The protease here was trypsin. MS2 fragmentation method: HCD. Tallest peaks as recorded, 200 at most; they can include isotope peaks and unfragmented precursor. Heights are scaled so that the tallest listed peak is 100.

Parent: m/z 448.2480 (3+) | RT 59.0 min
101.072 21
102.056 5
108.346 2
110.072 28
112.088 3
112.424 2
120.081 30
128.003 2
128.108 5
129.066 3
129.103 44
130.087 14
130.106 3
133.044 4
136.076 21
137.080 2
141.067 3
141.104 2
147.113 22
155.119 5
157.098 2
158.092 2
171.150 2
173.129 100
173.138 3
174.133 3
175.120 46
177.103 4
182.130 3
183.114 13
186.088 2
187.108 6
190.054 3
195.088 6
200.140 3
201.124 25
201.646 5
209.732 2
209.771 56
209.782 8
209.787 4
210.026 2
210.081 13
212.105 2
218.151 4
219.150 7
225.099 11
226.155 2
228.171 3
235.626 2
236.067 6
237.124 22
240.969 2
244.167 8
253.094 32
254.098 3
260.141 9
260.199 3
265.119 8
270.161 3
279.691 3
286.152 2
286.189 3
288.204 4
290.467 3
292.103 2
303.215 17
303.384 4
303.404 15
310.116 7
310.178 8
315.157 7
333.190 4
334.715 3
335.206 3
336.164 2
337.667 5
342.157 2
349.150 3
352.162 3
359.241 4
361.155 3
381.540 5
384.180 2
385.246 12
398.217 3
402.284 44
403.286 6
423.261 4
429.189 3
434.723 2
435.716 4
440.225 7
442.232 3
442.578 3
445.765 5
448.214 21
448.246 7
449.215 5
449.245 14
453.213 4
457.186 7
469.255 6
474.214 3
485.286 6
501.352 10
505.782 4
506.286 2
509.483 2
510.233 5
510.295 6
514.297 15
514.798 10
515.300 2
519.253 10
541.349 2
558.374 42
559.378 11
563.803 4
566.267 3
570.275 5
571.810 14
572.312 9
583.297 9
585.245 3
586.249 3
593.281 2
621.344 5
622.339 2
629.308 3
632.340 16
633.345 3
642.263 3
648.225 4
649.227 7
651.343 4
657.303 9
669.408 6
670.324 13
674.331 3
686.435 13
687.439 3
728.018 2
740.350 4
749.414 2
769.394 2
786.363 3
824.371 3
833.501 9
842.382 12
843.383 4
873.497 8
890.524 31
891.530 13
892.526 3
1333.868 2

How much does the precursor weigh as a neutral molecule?
A neutral mass of 1341.722 Da follows from (m/z − 1.00728) × 3.

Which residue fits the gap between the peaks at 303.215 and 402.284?
The gap comes to 99.069. The residue that fits is valine (V), residue mass 99.068.

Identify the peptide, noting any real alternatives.
TVDHGFQGVVKR
Reliability: 99%

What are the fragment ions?
101.072	imm Q
110.072	imm H
112.088	imm R-NH3
120.081	imm F
129.103	int. GV-CO
130.106	int. GV-CO isotope
157.098	int. GV
158.092	y1-NH3
173.129	a2
174.133	a2 isotope
175.120	y1
183.114	b2-H2O
186.088	int. QG
195.088	int. HG
201.124	b2
201.646	y3 2+
225.099	int. DH-CO
228.171	int. VK
253.094	int. DH
254.098	int. DH isotope
279.691	y5 2+
286.189	y2-NH3
303.215	y2
310.116	int. DHG
335.206	y6-NH3 2+
342.157	int. HGF
352.162	int. VDH
381.540	y10 3+
384.180	b7-H2O 2+
402.284	y3
403.286	y3 isotope
445.765	y8 2+
448.246	parent 3+
453.213	b4
457.186	int. DHGF
501.352	y4
505.782	y9-NH3 2+
506.286	y9-NH3 2+ isotope
510.233	b5
514.297	y9 2+
514.798	y9 2+ isotope
515.300	y9 2+ 2nd isotope
541.349	y5-NH3
558.374	y5
559.378	y5 isotope
571.810	y10 2+
572.312	y10 2+ isotope
621.344	y11 2+
629.308	a6
657.303	b6
669.408	y6-NH3
686.435	y6
687.439	y6 isotope
824.371	b8-H2O
833.501	y7
842.382	b8
843.383	b8 isotope
873.497	y8-NH3
890.524	y8
891.530	y8 isotope
892.526	y8 2nd isotope
Likely interfering peptide: QVC[Carbamidomethyl]SLYK, charge 2, m/z 449.23; its peaks: y1 147.113, y2 310.178, y3 423.261, y4 510.295, y5 670.324, y6 769.394